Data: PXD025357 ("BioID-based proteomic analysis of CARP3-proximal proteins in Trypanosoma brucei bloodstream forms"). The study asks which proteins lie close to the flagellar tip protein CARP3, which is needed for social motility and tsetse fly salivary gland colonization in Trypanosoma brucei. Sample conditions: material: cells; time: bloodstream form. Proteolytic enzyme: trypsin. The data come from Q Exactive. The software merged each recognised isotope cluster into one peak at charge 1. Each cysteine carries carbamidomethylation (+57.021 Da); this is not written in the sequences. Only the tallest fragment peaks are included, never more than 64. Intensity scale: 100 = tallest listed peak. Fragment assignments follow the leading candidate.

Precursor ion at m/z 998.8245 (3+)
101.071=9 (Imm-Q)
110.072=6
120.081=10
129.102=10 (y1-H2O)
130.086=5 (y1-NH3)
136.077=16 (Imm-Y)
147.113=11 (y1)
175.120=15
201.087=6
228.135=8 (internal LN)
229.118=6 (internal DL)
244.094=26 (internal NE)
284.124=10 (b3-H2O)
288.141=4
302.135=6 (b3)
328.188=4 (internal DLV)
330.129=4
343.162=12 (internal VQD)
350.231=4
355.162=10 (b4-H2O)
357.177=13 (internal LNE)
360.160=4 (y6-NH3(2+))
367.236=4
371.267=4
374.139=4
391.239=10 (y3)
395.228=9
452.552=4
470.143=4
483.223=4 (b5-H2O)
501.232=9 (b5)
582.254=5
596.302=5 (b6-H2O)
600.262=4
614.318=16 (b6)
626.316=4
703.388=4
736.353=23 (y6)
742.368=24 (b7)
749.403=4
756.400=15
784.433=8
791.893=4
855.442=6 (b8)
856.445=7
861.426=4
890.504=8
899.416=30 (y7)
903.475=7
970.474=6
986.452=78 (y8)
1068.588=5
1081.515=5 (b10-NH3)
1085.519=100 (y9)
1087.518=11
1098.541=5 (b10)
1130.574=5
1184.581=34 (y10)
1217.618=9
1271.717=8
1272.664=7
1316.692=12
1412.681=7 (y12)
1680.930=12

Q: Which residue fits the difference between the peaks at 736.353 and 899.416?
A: Measured gap 163.063 versus residue mass 163.063: a match to tyrosine (Y).

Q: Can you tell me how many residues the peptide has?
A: A total of 26 residues.

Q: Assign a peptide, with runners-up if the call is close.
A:
  ETAAQLQLNEEQVQDLVVSYSEEMLK | almost certain, 99%

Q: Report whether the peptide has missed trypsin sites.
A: No missed cleavages.

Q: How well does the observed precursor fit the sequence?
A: Referenced to the computed m/z of 998.8253, the error is -0.8 ppm.

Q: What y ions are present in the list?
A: y1, y3, y6, y7, y8, y9, y10 and y12.